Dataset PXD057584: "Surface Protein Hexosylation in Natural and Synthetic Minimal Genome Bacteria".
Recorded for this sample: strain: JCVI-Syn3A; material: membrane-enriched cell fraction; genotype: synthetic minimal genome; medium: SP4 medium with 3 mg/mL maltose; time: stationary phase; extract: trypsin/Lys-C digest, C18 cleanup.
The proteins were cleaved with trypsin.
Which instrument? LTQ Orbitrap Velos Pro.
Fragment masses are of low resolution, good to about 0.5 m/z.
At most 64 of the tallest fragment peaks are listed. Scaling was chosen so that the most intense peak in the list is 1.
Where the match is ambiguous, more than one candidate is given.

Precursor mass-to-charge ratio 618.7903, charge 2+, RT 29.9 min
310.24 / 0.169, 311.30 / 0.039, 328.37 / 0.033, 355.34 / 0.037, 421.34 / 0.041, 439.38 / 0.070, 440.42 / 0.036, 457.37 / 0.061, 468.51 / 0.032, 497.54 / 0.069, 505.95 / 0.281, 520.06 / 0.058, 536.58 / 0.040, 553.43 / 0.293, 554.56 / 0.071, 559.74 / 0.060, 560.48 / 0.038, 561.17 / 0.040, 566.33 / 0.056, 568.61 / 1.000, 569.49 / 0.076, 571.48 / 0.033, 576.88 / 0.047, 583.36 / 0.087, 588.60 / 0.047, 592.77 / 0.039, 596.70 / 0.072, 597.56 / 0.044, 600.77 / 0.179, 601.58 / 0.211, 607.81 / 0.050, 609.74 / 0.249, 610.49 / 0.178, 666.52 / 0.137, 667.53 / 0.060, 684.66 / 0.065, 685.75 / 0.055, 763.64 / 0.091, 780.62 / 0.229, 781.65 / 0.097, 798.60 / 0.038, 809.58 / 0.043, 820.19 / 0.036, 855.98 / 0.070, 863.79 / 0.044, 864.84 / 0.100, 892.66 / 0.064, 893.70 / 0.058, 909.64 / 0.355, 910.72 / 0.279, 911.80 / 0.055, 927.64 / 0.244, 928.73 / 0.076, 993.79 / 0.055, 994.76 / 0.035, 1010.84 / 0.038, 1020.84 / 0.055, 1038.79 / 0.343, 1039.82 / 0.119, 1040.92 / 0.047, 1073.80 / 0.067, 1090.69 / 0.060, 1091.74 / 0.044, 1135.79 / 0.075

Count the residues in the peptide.
The peptide has 10 residues.

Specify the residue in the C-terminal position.
That is lysine (K).

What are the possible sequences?
TPEENLNEYK, probability 0.99

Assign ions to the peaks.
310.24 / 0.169 b3-H2O+ or y2+, 311.30 / 0.039 ?, 328.37 / 0.033 b3+, 355.34 / 0.037 ?, 421.34 / 0.041 y3-H2O+, 439.38 / 0.070 ?, 440.42 / 0.036 ?, 457.37 / 0.061 b4+, 468.51 / 0.032 ?, 497.54 / 0.069 ?, 505.95 / 0.281 ?, 520.06 / 0.058 ?, 536.58 / 0.040 ?, 553.43 / 0.293 y4+, 554.56 / 0.071 y4+ isotope, 559.74 / 0.060 ?, 560.48 / 0.038 ?, 561.17 / 0.040 ?, 566.33 / 0.056 ?, 568.61 / 1.000 y9++, 569.49 / 0.076 ?, 571.48 / 0.033 b5+, 576.88 / 0.047 ?, 583.36 / 0.087 ?, 588.60 / 0.047 ?, 592.77 / 0.039 ?, 596.70 / 0.072 ?, 597.56 / 0.044 ?, 600.77 / 0.179 ?, 601.58 / 0.211 ?, 607.81 / 0.050 ?, 609.74 / 0.249 parent-H2O++, 610.49 / 0.178 ?, 666.52 / 0.137 y5+, 667.53 / 0.060 ?, 684.66 / 0.065 b6+, 685.75 / 0.055 ?, 763.64 / 0.091 y6-NH3+, 780.62 / 0.229 y6+, 781.65 / 0.097 y6+ isotope, 798.60 / 0.038 b7+, 809.58 / 0.043 ?, 820.19 / 0.036 ?, 855.98 / 0.070 ?, 863.79 / 0.044 ?, 864.84 / 0.100 ?, 892.66 / 0.064 y7-NH3+, 893.70 / 0.058 ?, 909.64 / 0.355 y7+, 910.72 / 0.279 ?, 911.80 / 0.055 ?, 927.64 / 0.244 b8+, 928.73 / 0.076 b8+ isotope, 993.79 / 0.055 ?, 994.76 / 0.035 ?, 1010.84 / 0.038 ?, 1020.84 / 0.055 ?, 1038.79 / 0.343 y8+, 1039.82 / 0.119 y8+ isotope, 1040.92 / 0.047 ?, 1073.80 / 0.067 ?, 1090.69 / 0.060 b9+, 1091.74 / 0.044 b9+ isotope, 1135.79 / 0.075 y9+

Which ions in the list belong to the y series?
y4, y5, y6, y7, y8 and y9.

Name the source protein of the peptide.
HAD hydrolase, IIB family protein (TS59_0073, A0AAE2JT41, Mycoplasma mycoides), residues 164 to 173.

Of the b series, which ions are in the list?
b3, b4, b5, b6, b7, b8 and b9.

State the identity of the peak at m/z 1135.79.
The peak at m/z 1135.79 belongs to y9+, i.e. the last 9 residues (PEENLNEYK), charge 1+.